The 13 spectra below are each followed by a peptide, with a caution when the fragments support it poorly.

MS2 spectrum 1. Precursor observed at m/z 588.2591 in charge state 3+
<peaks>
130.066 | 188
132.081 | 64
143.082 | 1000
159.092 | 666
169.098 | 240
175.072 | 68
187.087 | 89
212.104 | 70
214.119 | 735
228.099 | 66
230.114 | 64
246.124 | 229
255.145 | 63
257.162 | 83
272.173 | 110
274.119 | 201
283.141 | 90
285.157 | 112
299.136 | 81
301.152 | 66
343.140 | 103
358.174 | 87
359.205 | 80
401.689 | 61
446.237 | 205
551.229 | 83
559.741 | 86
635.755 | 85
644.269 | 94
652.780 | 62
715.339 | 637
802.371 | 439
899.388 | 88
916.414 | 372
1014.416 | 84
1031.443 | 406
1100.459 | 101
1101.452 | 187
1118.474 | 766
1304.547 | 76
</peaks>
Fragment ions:
- 272.173: y2 +PR
- 359.205: y3 +S
- 446.237: y4 +S
- 715.339: y7 +GT[Dehydrated]E
- 358.174: y7(2+)
- 802.371: y8 +S
- 401.689: y8(2+)
- 916.414: y9 +N
- 1031.443: y10 +D
- 1118.474: y11 +S
- 559.741: y11(2+)
- 1304.547: y12 +W
- 652.780: y12(2+)
- 143.082: b2 +AA
- 214.119: b3 +A
- 285.157: b4 +A
- 255.145: y2-17
- 899.388: y9-17
- 1014.416: y10-17
- 1100.459: y11-18
- 1101.452: y11-17
- 551.229: y11-17(2+)
- 644.269: y12-17(2+)
- 257.162: a4
- 175.072: internal-SS
- 212.104: internal-AAS-18
- 228.099: internal-SGT[Dehydrated]
- 230.114: internal-AAS
- 246.124: internal-SW-28
- 274.119: internal-SW
- 301.152: internal-AAAS
- 159.092: imm. W
Peptide: AAAASSWSDNSGT[Dehydrated]ESSPR
Confidence in the match: weak
Runners-up: AAAASSWSDNSGTE[Dehydrated]SSPR (very weak)

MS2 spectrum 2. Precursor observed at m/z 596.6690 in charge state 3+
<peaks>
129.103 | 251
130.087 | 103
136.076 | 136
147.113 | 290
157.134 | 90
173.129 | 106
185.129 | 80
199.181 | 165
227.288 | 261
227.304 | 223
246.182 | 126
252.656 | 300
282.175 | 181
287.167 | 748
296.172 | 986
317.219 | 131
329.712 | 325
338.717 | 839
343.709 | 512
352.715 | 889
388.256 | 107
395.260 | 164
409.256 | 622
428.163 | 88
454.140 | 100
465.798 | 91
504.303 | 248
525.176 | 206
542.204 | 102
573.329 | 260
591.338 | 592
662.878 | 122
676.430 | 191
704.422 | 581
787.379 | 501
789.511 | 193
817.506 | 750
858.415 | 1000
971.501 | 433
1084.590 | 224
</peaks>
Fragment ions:
- 147.113: y1 +K
- 246.182: y2 +V
- 317.219: y3 +A
- 388.256: y4 +A
- 787.379: y8
- 858.415: y9 +A
- 971.501: y10 +I
- 1084.590: y11 +L
- 504.303: b4
- 252.656: b4(2+)
- 591.338: b5 +S
- 296.172: b5(2+)
- 704.422: b6 +I
- 352.715: b6(2+)
- 817.506: b7 +L
- 409.256: b7(2+)
- 465.798: b8(2+) +I
- 129.103: y1-18
- 130.087: y1-17
- 573.329: b5-18
- 287.167: b5-18(2+)
- 343.709: b6-18(2+)
- 676.430: a6
- 789.511: a7
- 157.134: internal-IA-28
- 185.129: internal-IA
Peptide: RPIHSILIAN[Ammonia-loss]NGMAAVK
Confidence in the match: very weak
Runners-up: RPIHSILIANN[Ammonia-loss]GMAAVK (very weak)

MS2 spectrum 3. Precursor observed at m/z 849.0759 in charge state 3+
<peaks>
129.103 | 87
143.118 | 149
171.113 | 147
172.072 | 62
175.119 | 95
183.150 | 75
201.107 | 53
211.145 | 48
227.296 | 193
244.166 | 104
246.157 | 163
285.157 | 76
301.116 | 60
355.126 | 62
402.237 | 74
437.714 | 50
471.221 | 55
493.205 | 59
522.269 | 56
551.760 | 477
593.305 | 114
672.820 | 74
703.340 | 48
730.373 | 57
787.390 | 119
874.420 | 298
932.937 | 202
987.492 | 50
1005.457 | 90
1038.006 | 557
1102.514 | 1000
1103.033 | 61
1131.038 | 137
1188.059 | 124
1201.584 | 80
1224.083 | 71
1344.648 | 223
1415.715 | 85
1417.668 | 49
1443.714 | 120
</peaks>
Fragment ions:
- 175.119: y1 +R
- 246.157: y2 +A
- 522.269: y4 +FE
- 593.305: y5 +A
- 730.373: y6 +H
- 787.390: y7 +G
- 874.420: y8 +S
- 437.714: y8(2+)
- 1005.457: y9 +M
- 1102.514: y10 +P
- 551.760: y10(2+)
- 1201.584: y11 +V
- 1417.668: y13 +SE
- 1131.038: y21(2+)
- 1188.059: y22(2+) +N
- 171.113: b2 +VA
- 285.157: b3 +N
- 493.205: b5 +GE[Cation:Na]
- 703.340: b7 +PL
- 1344.648: b13
- 1443.714: b14 +V
- 143.118: a2
- 1415.715: a14
- 172.072: internal-NG
- 183.150: internal-PL-28
- 211.145: internal-PL
Peptide: VANGEPLPLSQSEVPMSGHAFEAR, carrying a sodium ion in place of a proton (+21.982 Da) at an undetermined site
Confidence in the match: strong

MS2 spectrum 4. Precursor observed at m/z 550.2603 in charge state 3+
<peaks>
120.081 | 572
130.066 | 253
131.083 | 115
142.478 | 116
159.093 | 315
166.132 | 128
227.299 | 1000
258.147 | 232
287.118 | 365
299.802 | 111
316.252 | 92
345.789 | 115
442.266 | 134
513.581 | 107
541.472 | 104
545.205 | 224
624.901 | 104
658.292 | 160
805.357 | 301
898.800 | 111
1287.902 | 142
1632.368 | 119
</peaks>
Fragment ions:
- 287.118: y2 +HM
- 545.205: y4 +EE
- 658.292: y5 +L
- 805.357: y6 +F
- 258.147: b3 +SGL
- 442.266: b5 +LA
- 120.081: imm. F
- 159.093: imm. W
Peptide: SGLLASWEFLEEHM
Confidence in the match: strong
Backbone bonds with an ion: 6 of 13; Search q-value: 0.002; Source protein: Acetyl-CoA carboxylase 1 (ACC1, Q38970); Cleavage: one end was not made by the enzyme

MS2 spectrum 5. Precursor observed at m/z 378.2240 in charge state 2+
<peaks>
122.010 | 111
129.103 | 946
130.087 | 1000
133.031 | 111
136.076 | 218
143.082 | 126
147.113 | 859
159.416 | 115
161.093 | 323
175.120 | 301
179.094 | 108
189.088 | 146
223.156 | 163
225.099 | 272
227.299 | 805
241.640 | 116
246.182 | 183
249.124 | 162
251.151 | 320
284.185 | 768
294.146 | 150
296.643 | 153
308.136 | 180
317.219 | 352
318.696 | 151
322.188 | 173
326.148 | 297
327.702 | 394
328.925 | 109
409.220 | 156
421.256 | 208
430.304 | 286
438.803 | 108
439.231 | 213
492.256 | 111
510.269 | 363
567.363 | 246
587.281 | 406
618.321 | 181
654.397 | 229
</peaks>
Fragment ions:
- 147.113: y1 +K
- 246.182: y2 +V
- 317.219: y3 +A
- 430.304: y4 +I
- 567.363: y5 +H
- 284.185: y5(2+)
- 654.397: y6 +S
- 327.702: y6(2+)
- 189.088: b2 +TS
- 326.148: b3 +H
- 439.231: b4 +I
- 510.269: b5 +A
- 129.103: y1-18
- 130.087: y1-17
- 318.696: y6-18(2+)
- 308.136: b3-18
- 492.256: b5-18
- 161.093: a2
- 223.156: internal-HI-28
- 225.099: internal-SH
- 251.151: internal-HI
- 322.188: internal-HIA
- 409.220: internal-SHIA
- 421.256: internal-HIAV
Peptide: TSHIAVK
Confidence in the match: very strong
Backbone bonds with an ion: 6 of 6; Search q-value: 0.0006; Cleavage: one end was not made by the enzyme

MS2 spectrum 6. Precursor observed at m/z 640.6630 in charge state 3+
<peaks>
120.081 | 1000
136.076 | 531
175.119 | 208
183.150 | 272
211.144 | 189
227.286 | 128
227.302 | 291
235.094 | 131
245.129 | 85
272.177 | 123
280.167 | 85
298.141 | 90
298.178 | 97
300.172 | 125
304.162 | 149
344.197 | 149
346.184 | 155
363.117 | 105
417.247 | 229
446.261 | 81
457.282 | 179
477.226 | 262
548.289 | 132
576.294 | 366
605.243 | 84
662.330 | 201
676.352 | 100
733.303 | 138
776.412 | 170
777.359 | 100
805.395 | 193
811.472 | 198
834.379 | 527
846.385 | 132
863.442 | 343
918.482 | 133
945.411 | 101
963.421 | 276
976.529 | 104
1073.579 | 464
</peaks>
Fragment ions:
- 175.119: y1 +R
- 346.184: y3 +GN
- 477.226: y4 +M
- 576.294: y5 +V
- 776.412: y7 +SL
- 863.442: y8 +S
- 976.529: y9 +L
- 1073.579: y10 +P
- 605.243: b6
- 733.303: b7 +Q
- 846.385: b8 +I
- 235.094: a2
- 280.167: internal-PLS-18
- 298.178: internal-PLS
- 363.117: internal-C[Methylthio]AAA
Peptide: IC[Methylthio]AAAEQIPLSSLVMGNR as its M+1 isotope
Confidence in the match: strong
Backbone bonds with an ion: 10 of 17; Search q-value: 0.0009; Source protein: (thale cress) hypothetical protein (At3g17020, A0A384KJY5)

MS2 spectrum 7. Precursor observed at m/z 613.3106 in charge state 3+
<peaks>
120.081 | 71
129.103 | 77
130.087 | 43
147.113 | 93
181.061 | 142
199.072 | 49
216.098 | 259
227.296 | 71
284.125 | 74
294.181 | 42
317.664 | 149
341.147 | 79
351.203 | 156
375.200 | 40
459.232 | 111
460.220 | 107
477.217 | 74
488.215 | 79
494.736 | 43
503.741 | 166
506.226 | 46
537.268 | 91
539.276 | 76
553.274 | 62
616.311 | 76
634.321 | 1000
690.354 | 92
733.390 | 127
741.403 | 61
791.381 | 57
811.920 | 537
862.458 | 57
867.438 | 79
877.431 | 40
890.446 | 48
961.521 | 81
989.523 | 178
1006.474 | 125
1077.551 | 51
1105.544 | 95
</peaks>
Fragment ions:
- 147.113: y1 +K
- 294.181: y2 +F
- 351.203: y3 +G
- 537.268: y5 +GE
- 634.321: y6 +P
- 317.664: y6(2+)
- 733.390: y7 +V
- 690.354: y13(2+)
- 811.920: y15(2+) +SR
- 216.098: b2 +SQ
- 459.232: b4 +SR
- 877.431: b8
- 1006.474: b9 +E
- 503.741: b9(2+)
- 1105.544: b10 +V
- 553.274: b10(2+)
- 129.103: y1-18
- 130.087: y1-17
- 616.311: y6-18
- 867.438: y16-17(2+)
- 199.072: b2-17
- 494.736: b9-18(2+)
- 1077.551: a10
- 284.125: internal-PGE
- 341.147: internal-PGEG
- 488.215: internal-PGEGF
- 120.081: imm. F
Peptide: SQSRPPAH[Oxidation]EVVPGEGFK
Confidence in the match: weak
Runners-up: SQSRPP[Oxidation]AHEVVPGEGFK (very weak); SQSRP[Oxidation]PAHEVVPGEGFK (very weak)

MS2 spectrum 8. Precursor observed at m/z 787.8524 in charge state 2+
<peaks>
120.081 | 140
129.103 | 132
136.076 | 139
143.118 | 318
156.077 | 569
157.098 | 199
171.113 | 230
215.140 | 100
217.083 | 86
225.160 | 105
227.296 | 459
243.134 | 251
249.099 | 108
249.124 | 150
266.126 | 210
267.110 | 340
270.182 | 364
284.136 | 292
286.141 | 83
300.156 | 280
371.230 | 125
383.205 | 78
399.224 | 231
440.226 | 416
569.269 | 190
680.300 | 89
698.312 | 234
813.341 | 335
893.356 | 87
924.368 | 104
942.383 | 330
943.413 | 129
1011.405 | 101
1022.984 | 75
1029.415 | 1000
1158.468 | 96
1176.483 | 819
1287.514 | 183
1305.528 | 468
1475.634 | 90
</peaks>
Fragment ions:
- 156.077: y1 +H
- 284.136: y2 +Q
- 383.205: y3 +V
- 440.226: y4 +G
- 569.269: y5 +E
- 698.312: y6 +E
- 813.341: y7 +D
- 942.383: y8 +E
- 1029.415: y9 +S
- 1176.483: y10 +F
- 1305.528: y11 +E
- 1475.634: y13 +GI
- 157.098: b2 +VG
- 270.182: b3 +I
- 399.224: b4 +E
- 266.126: y2-18
- 267.110: y2-17
- 680.300: y6-18
- 924.368: y8-18
- 1011.405: y9-18
- 1158.468: y10-18
- 1287.514: y11-18
- 129.103: a2
- 371.230: a4
- 143.118: internal-GI-28
- 171.113: internal-GI
- 215.140: internal-IE-28
- 217.083: internal-SE
- 243.134: internal-IE
- 286.141: internal-EGV
- 300.156: internal-GIE
- 120.081: imm. F
Peptide: VGIEFSEDEEGVQH
Confidence in the match: very strong
Backbone bonds with an ion: 13 of 13; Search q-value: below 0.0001; Cleavage: one end was not made by the enzyme

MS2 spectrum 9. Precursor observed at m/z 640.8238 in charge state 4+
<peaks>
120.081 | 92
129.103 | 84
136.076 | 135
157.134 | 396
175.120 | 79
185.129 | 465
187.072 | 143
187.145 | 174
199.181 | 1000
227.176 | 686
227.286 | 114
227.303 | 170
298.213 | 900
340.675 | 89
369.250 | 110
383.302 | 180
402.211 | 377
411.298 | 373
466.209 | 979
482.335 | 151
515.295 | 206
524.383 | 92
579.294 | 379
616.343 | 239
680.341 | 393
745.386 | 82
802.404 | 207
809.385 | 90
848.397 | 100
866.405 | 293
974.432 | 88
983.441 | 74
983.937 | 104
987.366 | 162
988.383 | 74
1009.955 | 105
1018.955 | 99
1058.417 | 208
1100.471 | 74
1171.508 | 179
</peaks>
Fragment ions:
- 175.120: y1 +R
- 466.209: y4 +GM[Oxidation]S
- 579.294: y5 +L
- 680.341: y6 +T
- 340.675: y6(2+)
- 809.385: y7 +E
- 866.405: y8 +G
- 983.441: y18(2+)
- 1018.955: y19(2+) +A
- 227.176: b2 +LI
- 298.213: b3 +A
- 411.298: b4 +L
- 524.383: b5 +L
- 402.211: y4-64
- 515.295: y5-64
- 616.343: y6-64
- 745.386: y7-64
- 802.404: y8-64
- 848.397: y8-18
- 974.432: y18-18(2+)
- 1009.955: y19-18(2+)
- 199.181: a2
- 383.302: a4
- 157.134: internal-IA-28
- 185.129: internal-IA
- 187.072: internal-AN[Deamidated]
- 369.250: internal-ALLA
- 120.081: imm. F
- 983.937: y18(2+) M+1
Peptide: LIALLAN[Deamidated]GEFHSGEQLGETLGM[Oxidation]SR
Confidence in the match: moderate
Runners-up: LIALLANGEFHSGEQ[Deamidated]LGETLGM[Oxidation]SR (very weak)

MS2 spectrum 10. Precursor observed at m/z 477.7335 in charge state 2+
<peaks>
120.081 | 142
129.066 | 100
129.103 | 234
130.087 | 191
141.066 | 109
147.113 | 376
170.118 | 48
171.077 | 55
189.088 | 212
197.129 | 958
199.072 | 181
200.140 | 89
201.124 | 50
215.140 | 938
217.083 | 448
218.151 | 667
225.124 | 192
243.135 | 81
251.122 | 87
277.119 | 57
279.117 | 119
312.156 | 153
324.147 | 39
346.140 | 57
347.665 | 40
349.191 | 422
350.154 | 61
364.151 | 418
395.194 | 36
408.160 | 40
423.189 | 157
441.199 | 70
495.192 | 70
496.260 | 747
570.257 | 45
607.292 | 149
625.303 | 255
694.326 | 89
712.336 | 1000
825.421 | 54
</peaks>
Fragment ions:
- 147.113: y1 +K
- 218.151: y2 +A
- 349.191: y3 +M
- 496.260: y4 +F
- 625.303: y5 +E
- 712.336: y6 +S
- 825.421: y7 +L
- 243.135: b2 +EL
- 129.103: y1-18
- 130.087: y1-17
- 200.140: y2-18
- 201.124: y2-17
- 607.292: y5-18
- 694.326: y6-18
- 347.665: y6-18(2+)
- 225.124: b2-18
- 312.156: b3-18
- 441.199: b4-18
- 215.140: a2
- 189.088: internal-SE-28
- 199.072: internal-SE-18
- 217.083: internal-SE
- 251.122: internal-FM-28
- 277.119: internal-EF
- 279.117: internal-FM
- 346.140: internal-SEF-18
- 350.154: internal-FMA
- 364.151: internal-SEF
- 408.160: internal-EFM
- 495.192: internal-SEFM
- 120.081: imm. F
Peptide: ELSEFMAK
Confidence in the match: very strong
Backbone bonds with an ion: 7 of 7; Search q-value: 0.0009; Cleavage: one end was not made by the enzyme

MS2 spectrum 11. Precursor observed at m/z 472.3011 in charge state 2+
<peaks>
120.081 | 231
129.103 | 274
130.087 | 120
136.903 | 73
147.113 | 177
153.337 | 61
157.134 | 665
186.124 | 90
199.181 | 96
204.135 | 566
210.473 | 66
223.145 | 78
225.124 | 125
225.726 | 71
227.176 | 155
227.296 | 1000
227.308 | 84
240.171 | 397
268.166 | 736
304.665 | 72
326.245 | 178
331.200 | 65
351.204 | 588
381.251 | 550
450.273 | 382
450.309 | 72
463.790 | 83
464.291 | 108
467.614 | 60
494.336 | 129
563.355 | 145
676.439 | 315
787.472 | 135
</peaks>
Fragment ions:
- 147.113: y1 +K
- 204.135: y2 +G
- 351.204: y3 +F
- 450.273: y4 +V
- 563.355: y5 +I
- 676.439: y6 +L
- 268.166: b2 +[Delta:H(2)C(2)]-LQ
- 381.251: b3 +L
- 494.336: b4 +I
- 129.103: y1-18
- 130.087: y1-17
- 186.124: y2-18
- 787.472: y7-17
- 240.171: a2
- 463.790: prec-17(2+)
- 199.181: internal-LI-28
- 227.176: internal-LI
- 326.245: internal-LIV
- 120.081: imm. F
Peptide: [Delta:H(2)C(2)]-LQLIVFGK
Confidence in the match: strong
Backbone bonds with an ion: 6 of 7; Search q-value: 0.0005

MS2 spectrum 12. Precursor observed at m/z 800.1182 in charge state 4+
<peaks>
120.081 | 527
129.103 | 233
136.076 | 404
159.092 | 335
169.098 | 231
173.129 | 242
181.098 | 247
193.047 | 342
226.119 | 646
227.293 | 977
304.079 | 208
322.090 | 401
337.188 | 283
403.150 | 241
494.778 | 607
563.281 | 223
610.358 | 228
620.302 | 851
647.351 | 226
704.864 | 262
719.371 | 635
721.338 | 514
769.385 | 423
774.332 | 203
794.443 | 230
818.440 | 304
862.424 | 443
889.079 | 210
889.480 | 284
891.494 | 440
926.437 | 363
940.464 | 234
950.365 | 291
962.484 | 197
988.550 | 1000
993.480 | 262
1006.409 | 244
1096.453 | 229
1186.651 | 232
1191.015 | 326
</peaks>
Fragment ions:
- 563.281: y6
- 620.302: y7 +G
- 719.371: y8 +V
- 818.440: y9 +V
- 889.480: y10 +A
- 988.550: y11 +V
- 494.778: y11(2+)
- 1186.651: y13 +PT
- 769.385: y16(2+) +E[Cation:K]AL
- 862.424: y17(2+) +W
- 962.484: y19(2+) +SL
- 926.437: y28(3+)
- 322.090: b3 +AC[Methylthio]T
- 1006.409: b19(2+)
- 129.103: y1-18
- 304.079: b3-18
- 403.150: b4-18
- 1096.453: b21-18(2+)
- 193.047: a2
- 159.092: imm. W
Peptide: AC[Methylthio]TVLGDHGGEGMSLWEALPTVAVVGGQSSGK and a potassium ion in place of a proton (+37.956 Da), position not fixed by the fragments
Confidence in the match: weak

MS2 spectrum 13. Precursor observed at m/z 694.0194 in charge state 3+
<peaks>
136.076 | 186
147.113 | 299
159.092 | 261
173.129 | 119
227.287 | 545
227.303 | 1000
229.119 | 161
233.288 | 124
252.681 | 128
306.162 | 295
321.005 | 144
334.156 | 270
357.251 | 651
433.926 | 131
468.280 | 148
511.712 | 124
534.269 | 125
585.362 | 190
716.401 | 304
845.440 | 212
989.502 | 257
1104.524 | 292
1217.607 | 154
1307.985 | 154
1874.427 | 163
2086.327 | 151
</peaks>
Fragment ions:
- 147.113: y1 +K
- 357.251: y3 +PL
- 585.362: y5 +VE
- 716.401: y6 +M
- 845.440: y7 +E
- 989.502: y9 +GS
- 1104.524: y10 +D
- 1217.607: y11 +L
- 334.156: b2 +WF
- 468.280: y4-18
- 306.162: a2
- 229.119: internal-LD
- 159.092: imm. W
Peptide: WFLTSLNLDGSEMVEPLK as its M+1 isotope
Confidence in the match: strong
Backbone bonds with an ion: 9 of 17; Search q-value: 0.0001

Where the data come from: Organism: Arabidopsis thaliana. Recorded for this sample: strain: Col-0; material: seedlings, 7-day-old; extract: streptavidin pull-down of biotinylated proteins, on-bead trypsin digest. Proteins were proteolysed with trypsin. Fragmentation: HCD; instrument: Orbitrap Exploris 480.